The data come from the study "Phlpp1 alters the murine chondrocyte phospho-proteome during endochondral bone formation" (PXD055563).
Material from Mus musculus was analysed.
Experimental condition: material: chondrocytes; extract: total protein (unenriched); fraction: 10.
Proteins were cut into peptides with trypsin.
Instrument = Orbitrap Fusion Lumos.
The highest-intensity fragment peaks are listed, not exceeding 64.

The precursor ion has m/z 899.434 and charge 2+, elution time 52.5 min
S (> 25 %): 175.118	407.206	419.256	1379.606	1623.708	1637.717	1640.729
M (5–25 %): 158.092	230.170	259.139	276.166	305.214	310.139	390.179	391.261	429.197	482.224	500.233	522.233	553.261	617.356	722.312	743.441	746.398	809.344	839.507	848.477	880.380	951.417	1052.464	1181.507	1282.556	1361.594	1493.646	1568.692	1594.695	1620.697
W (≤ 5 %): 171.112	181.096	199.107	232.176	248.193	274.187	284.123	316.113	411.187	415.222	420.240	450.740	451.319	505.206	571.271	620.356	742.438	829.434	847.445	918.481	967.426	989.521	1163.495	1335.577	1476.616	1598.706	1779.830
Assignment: (+304.21)-NPTETAASAEDMTR
Match confidence: 99%
Not ruled out: none
Mods: a TMTpro tag on the N-terminus
Elemental formula: C66[13C]7H121N19[15N]2O29S
Bonds covered: 12 of 13
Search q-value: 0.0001
Peak annotations:
- 158.092: y1-NH3
- 171.112: internal-PT-CO
- 175.118: y1
- 181.096: internal-PT-H2O
- 199.107: internal-PT
- 259.139: y2-NH3
- 276.166: y2
- 305.214: cleaved tag
- 316.113: internal-AED
- 390.179: y3-NH3
- 391.261: a1
- 407.206: y3
- 419.256: b1
- 429.197: internal-PTET
- 500.233: internal-PTETA
- 505.206: y4-NH3
- 522.233: y4
- 571.271: internal-PTETAA
- 617.356: b3
- 722.312: y6
- 746.398: b4
- 809.344: y7
- 829.434: b5-H2O
- 847.445: b5
- 880.380: y8
- 918.481: b6
- 951.417: y9
- 989.521: b7
- 1052.464: y10
- 1163.495: y11-H2O
- 1181.507: y11
- 1282.556: y12
- 1361.594: y13-H2O
- 1379.606: y13